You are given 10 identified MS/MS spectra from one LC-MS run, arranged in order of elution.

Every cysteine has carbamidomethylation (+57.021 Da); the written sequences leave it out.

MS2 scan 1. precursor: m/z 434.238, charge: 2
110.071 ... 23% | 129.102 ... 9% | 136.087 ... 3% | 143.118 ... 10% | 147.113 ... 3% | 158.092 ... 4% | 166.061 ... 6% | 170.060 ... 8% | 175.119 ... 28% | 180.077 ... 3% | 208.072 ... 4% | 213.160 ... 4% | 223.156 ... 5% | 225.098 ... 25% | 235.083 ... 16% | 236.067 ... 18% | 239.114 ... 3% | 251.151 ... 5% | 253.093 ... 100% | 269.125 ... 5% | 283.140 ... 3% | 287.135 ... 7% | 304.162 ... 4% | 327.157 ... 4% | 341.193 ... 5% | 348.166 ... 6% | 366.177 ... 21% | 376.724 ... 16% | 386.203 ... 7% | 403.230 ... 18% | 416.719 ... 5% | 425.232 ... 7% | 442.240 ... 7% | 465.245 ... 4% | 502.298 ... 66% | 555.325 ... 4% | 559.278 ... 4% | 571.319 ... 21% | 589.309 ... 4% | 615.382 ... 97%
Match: DHLVVER (99%)
Ions assigned:
* 110.071 = H immonium
* 158.092 = y1-17
* 175.119 = y1
* 213.160 = LV internal
* 223.156 = HL-28 internal
* 225.098 = a2
* 235.083 = b2-18
* 251.151 = HL internal
* 253.093 = b2
* 287.135 = y2-17
* 304.162 = y2
* 348.166 = b3-18
* 366.177 = b3
* 376.724 = y6^2
* 386.203 = y3-17
* 403.230 = y3
* 425.232 = precursor-18^2
* 465.245 = b4
* 502.298 = y4
* 615.382 = y5

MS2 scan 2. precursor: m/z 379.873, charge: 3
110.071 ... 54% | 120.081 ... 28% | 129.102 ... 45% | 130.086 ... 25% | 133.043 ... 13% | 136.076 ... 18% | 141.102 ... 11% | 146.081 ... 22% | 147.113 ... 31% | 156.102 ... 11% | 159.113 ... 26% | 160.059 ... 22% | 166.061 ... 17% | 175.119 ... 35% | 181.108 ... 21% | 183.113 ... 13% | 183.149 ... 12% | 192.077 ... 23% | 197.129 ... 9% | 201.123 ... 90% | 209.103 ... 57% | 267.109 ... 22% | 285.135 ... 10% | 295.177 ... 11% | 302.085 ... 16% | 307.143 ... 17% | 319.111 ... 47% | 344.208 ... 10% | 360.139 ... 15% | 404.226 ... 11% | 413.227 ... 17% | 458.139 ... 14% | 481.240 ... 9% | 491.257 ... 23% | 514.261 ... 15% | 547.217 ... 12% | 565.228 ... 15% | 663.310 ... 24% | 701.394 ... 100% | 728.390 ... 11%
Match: DIAHPISSAAR (90%)
Ions assigned:
* 110.071 = H immonium
* 175.119 = y1
* 201.123 = a2
* 404.226 = y4
* 491.257 = y5
* 701.394 = y7

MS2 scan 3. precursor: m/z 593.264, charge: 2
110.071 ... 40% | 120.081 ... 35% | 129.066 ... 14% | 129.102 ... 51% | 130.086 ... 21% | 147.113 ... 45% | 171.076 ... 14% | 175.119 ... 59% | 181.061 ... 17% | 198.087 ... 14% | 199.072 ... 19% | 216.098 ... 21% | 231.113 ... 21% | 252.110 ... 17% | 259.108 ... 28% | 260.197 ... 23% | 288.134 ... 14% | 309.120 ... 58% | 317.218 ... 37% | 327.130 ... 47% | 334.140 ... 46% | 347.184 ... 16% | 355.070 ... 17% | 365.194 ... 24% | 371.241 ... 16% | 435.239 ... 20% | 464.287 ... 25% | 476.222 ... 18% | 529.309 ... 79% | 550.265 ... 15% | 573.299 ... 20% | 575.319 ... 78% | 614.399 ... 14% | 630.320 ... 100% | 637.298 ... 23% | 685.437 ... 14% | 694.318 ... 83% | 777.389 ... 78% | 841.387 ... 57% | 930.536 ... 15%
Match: ESQFGSDLM[+15.9949]R (99%)
Ions assigned:
* 120.081 = F immonium
* 175.119 = y1
* 199.072 = b2-18
* 327.130 = b3-18
* 371.241 = y3-64
* 435.239 = y3
* 476.222 = y8-18^2
* 550.265 = y4
* 573.299 = y5-64
* 630.320 = y6-64
* 637.298 = y5
* 694.318 = y6
* 777.389 = y7-64
* 841.387 = y7

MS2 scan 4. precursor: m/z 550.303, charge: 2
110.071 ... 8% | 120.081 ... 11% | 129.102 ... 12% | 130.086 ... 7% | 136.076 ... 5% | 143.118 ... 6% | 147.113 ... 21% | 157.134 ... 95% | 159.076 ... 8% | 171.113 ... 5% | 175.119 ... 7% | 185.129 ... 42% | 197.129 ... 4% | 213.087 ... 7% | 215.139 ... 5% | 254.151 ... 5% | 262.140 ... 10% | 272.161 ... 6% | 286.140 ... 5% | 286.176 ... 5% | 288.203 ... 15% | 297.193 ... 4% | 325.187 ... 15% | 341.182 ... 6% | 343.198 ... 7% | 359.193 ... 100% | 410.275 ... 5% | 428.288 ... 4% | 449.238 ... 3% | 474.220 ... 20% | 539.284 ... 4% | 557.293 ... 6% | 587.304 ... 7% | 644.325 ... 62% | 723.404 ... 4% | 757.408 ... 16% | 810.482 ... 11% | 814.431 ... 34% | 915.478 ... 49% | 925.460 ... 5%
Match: ALTGIGLDPDK (99%)
Ions assigned:
* 129.102 = y1-18
* 130.086 = y1-17
* 143.118 = GI-28 internal
* 147.113 = y1
* 157.134 = a2
* 159.076 = TG internal
* 171.113 = GI internal
* 185.129 = b2
* 197.129 = LT-18 internal
* 213.087 = DP internal
* 215.139 = LT internal
* 254.151 = LTG-18 internal
* 262.140 = y2
* 272.161 = LTG internal
* 286.140 = GLD internal
* 286.176 = b3
* 325.187 = b4-18
* 341.182 = y3-18
* 343.198 = b4
* 359.193 = y3
* 449.238 = y9-18^2
* 474.220 = y4
* 587.304 = y5
* 644.325 = y6
* 723.404 = b8-18
* 757.408 = y7
* 814.431 = y8
* 915.478 = y9

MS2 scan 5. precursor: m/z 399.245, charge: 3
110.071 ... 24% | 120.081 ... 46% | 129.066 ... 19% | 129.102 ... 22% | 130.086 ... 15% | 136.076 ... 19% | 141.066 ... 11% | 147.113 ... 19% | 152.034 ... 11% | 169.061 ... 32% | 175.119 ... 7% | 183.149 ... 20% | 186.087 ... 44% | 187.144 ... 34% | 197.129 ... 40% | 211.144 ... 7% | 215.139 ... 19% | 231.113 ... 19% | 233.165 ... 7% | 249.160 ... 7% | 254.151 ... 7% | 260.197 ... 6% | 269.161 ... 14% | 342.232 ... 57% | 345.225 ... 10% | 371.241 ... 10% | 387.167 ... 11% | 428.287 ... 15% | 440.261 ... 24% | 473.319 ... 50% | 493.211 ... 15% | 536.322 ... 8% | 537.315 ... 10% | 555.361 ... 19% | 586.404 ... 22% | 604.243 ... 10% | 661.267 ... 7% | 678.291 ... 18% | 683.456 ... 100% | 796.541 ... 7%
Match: QLLYIHPALK (90%)
Ions assigned:
* 110.071 = H immonium
* 129.102 = y1-18
* 130.086 = y1-17
* 136.076 = Y immonium
* 147.113 = y1
* 260.197 = y2
* 428.287 = y4

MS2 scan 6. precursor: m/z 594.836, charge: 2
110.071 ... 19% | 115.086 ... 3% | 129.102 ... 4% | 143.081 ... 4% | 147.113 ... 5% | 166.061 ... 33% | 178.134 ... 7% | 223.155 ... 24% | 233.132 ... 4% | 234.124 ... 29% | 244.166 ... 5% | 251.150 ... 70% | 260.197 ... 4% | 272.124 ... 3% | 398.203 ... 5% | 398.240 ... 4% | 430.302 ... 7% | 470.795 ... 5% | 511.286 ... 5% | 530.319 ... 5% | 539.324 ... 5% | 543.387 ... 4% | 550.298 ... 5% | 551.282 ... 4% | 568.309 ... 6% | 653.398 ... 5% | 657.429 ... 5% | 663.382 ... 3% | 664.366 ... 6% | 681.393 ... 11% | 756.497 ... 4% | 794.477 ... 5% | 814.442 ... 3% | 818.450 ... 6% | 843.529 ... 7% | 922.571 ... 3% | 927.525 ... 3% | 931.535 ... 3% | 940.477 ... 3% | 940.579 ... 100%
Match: AAELQYGVLPK (90%)
Ions assigned:
* 115.086 = a2
* 129.102 = y1-18
* 143.081 = b2
* 147.113 = y1
* 244.166 = y2
* 272.124 = b3

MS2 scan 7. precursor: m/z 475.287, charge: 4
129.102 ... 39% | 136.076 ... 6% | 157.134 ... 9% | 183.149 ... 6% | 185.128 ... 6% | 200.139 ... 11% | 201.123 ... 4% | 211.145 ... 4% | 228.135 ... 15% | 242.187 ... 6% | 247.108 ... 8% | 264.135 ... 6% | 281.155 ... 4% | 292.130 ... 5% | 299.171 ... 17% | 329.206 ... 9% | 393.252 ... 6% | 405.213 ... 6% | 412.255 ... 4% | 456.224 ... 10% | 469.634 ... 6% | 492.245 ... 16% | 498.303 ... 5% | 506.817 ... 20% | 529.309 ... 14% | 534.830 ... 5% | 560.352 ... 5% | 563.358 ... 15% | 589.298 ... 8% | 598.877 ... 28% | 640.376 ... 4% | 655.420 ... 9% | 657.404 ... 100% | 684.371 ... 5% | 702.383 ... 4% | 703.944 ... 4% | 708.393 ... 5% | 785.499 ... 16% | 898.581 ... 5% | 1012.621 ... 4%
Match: QYLSPLALNLKPSGIRK (99%)
Ions assigned:
* 129.102 = y1-18
* 136.076 = Y immonium
* 157.134 = LA-28 internal
* 183.149 = PL-28 internal
* 185.128 = LA internal
* 200.139 = y3-17^2
* 201.123 = LS internal
* 211.145 = PL internal
* 228.135 = LN internal
* 242.187 = LK internal
* 264.135 = a2
* 292.130 = b2
* 299.171 = ALN internal
* 329.206 = y6^2
* 393.252 = y7^2
* 405.213 = b3
* 412.255 = LALN internal
* 469.634 = y13^3
* 492.245 = b4
* 498.303 = y9-17^2
* 506.817 = y9^2
* 560.352 = y5
* 563.358 = y10^2
* 589.298 = b5
* 598.877 = y11^2
* 640.376 = y6-17
* 655.420 = y12^2
* 657.404 = y6
* 684.371 = b6-18
* 702.383 = b6
* 703.944 = y13^2
* 785.499 = y7
* 898.581 = y8
* 1012.621 = y9

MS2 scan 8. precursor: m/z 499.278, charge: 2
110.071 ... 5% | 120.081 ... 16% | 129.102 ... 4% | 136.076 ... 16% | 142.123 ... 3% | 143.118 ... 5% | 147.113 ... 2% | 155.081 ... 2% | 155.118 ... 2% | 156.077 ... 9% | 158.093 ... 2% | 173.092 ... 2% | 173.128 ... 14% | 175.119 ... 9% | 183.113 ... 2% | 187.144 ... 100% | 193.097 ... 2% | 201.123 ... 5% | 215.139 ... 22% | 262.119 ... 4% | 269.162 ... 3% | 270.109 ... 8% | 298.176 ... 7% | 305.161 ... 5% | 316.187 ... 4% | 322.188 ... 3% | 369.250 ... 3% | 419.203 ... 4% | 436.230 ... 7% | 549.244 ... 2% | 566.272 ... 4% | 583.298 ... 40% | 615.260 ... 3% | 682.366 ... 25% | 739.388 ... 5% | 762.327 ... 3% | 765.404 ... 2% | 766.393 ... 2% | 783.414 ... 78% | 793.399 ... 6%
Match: TLTVFNFR (99%)
Ions assigned:
* 120.081 = F immonium
* 158.093 = y1-17
* 173.128 = TV-28 internal
* 175.119 = y1
* 183.113 = TV-18 internal
* 187.144 = a2
* 201.123 = TV internal
* 215.139 = b2
* 262.119 = FN internal
* 298.176 = b3-18
* 305.161 = y2-17
* 316.187 = b3
* 322.188 = y2
* 419.203 = y3-17
* 436.230 = y3
* 566.272 = y4-17
* 583.298 = y4
* 682.366 = y5
* 765.404 = y6-18
* 766.393 = y6-17
* 783.414 = y6

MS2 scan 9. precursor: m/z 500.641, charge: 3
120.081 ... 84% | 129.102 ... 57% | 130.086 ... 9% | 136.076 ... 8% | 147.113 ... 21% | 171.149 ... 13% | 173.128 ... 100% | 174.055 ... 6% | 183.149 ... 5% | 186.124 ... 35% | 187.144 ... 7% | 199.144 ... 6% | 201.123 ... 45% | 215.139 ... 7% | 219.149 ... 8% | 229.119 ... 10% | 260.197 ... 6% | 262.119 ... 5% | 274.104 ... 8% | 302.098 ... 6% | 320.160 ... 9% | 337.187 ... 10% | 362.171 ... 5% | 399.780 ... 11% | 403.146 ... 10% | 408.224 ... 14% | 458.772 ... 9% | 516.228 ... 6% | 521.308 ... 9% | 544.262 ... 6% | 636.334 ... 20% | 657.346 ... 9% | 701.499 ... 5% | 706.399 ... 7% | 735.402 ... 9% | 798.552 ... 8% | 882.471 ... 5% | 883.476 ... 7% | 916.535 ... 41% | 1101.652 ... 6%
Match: SLVVGKPLAMMLLK (99%)
Ions assigned:
* 129.102 = y1-18
* 130.086 = y1-17
* 147.113 = y1
* 173.128 = a2
* 187.144 = y3^2
* 201.123 = b2
* 260.197 = y2
* 458.772 = y8^2
* 544.262 = PLAMM internal
* 657.346 = PLAMML internal
* 706.399 = y6
* 916.535 = y8
* 1101.652 = y10

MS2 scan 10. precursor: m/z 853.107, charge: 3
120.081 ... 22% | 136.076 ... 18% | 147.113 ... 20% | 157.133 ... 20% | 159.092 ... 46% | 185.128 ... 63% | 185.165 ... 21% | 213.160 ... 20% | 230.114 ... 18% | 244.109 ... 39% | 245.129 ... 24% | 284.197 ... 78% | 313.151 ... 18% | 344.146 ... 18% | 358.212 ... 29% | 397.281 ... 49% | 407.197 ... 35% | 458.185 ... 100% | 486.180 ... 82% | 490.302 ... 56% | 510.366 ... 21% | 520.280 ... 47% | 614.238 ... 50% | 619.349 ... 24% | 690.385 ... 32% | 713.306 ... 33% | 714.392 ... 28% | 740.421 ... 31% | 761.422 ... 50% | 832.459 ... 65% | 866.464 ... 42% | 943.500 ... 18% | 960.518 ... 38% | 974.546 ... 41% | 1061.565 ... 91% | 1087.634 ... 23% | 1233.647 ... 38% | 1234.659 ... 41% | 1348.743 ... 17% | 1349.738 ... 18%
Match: [-17.0265]-QMGWQVIPSQANFIFISHPVFK (90%)
Ions assigned:
* 120.081 = F immonium
* 147.113 = y1
* 159.092 = W immonium
* 313.151 = PSQ internal
* 458.185 = a4
* 486.180 = b4
* 490.302 = y4
* 614.238 = b5
* 713.306 = b6
* 714.392 = y6
* 866.464 = y15^2
* 974.546 = y8
* 1087.634 = y9
* 1348.743 = y11
* 1349.738 = y11 iso1
Further peaks fit a co-eluting peptide: IAVLIDDITDTGGTITQAAAVLMEK/3 at m/z 853.79, with b2 185.128, b3 284.197, b4 397.281, y3 407.197, b5 510.366, y4 520.280, y5 619.349, y6 690.385, b7 740.421, y7 761.422, y8 832.459, y9 960.518, y10 1061.565

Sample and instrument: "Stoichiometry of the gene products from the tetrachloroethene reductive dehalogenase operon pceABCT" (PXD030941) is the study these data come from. Sampled organism(s): Dehalobacter restrictus. Proteolysis: trypsin. How were the spectra acquired? On Orbitrap Exploris 480, using HCD.